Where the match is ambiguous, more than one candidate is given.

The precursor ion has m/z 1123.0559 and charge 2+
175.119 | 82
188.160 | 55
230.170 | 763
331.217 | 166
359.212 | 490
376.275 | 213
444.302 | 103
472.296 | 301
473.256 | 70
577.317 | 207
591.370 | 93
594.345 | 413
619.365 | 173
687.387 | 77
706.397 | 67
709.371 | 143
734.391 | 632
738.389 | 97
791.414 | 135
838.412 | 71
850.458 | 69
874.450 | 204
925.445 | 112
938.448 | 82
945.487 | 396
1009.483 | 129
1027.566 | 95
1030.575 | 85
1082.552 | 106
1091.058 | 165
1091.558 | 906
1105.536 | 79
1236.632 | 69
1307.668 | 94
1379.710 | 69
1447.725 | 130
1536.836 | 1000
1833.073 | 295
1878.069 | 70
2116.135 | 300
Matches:
* [+229.1629]-ELFDGM[+15.9949]AIPTSEDW[+31.9898]K[+229.1629] [fairly confident, 90%]
Modifications: a TMT 6/10/11-plex tag on the N-terminus, oxidation on M6, dioxidation on W14 and a TMT 6/10/11-plex tag on K15; Elemental formula: C94[13C]8H155N19[15N]2O33S; Calculated monoisotopic mass: 2244.1026 Da; Error: -2.4 ppm; Matched intensity: 62%; Neutral mass: 2244.097 Da; Stretches of unproven order: I8-T10
Assigned peaks:
  230.170 cleaved tag
  331.217 a1
  359.212 b1
  376.275 y1
  444.302 a2
  472.296 b2
  577.317 y2-NH3
  591.370 a3
  594.345 y2
  619.365 b3
  706.397 a4
  709.371 y3
  734.391 b4
  791.414 b5
  838.412 y4
  874.450 b6-CH4SO
  925.445 y5
  938.448 b6
  945.487 b7-CH4SO
  1009.483 b7
  1091.058 precursor-CH4SO(2+)
  1105.536 y7-H2O
  1236.632 y8
  1307.668 y9
  1447.725 y11-CH4SO

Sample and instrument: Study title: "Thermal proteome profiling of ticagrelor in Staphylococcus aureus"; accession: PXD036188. The analysed material came from Staphylococcus aureus. Two-dimensional thermal proteome profiling (temperature and ticagrelor concentration) was used to find proteins whose stability or abundance changes when Staphylococcus aureus lysate or live cells are exposed to the antiplatelet drug ticagrelor. This was part of a study of drug combinations in Gram-positive bacteria, where ticagrelor synergised with cationic antibiotics. Sample conditions: tmt mix: ticagrelor doses and temperatures (2D thermal proteome profiling). The digest was prepared with trypsin. The measurements were made on Q Exactive.